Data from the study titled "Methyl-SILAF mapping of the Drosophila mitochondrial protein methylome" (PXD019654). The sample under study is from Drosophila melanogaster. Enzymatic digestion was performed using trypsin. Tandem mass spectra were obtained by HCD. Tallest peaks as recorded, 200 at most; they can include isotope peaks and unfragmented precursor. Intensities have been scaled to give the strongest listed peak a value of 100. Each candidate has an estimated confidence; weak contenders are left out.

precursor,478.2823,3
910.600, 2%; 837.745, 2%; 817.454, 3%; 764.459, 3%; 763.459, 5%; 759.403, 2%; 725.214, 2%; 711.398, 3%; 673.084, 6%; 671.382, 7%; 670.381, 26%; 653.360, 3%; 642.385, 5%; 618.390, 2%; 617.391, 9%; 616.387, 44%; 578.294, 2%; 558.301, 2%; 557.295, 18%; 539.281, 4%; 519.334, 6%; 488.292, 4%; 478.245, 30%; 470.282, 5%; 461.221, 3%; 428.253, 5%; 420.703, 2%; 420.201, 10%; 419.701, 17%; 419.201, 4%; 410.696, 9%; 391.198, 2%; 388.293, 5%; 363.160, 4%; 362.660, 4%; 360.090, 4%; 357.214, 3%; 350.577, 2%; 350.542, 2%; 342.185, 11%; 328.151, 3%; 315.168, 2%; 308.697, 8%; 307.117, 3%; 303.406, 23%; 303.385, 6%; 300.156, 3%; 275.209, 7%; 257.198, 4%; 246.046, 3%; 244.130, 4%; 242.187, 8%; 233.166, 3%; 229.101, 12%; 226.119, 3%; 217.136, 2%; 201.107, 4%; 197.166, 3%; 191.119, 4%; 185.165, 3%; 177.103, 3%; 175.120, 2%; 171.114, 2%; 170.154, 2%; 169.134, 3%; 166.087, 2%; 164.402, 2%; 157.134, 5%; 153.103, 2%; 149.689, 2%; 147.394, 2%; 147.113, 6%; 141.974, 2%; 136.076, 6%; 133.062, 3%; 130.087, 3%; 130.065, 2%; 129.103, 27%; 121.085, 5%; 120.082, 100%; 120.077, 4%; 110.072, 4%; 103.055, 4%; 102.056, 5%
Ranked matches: {"KDALELFPMLKK": 0.99}
Elemental formula: C67H113N15O17S
Calculated monoisotopic mass: 1431.8160 Da
Bonds covered: 10 of 11
Protein: Glycerol-3-phosphate dehydrogenase (Gpo1, Q7K569)
Order not shown by the fragments: K1-D2
Fragment assignments: imm. E at 102.06 | imm. F at 120.08 | imm. F 13C at 121.09 | y1-H2O at 129.10 | y1-NH3 at 130.09 | y1 at 147.11 | int PM-CO at 201.11 | b2-H2O at 226.12 | int PM at 229.10 | int LK at 242.19 | b2 at 244.13 | y2-H2O at 257.20 | y2 at 275.21 | int DAL at 300.16 | y5^2 at 308.70 | b3 at 315.17 | int PML at 342.19 | y3 at 388.29 | b4 at 428.25 | int PMLK at 470.28 | y4 at 519.33 | b5-H2O at 539.28 | b5 at 557.30 | b5 13C at 558.30 | y5 at 616.39 | y5 13C at 617.39 | y5 13C2 at 618.39 | a6 at 642.39 | b6 at 670.38 | b6 13C at 671.38 | y6 at 763.46 | y6 13C at 764.46 | b7 at 817.45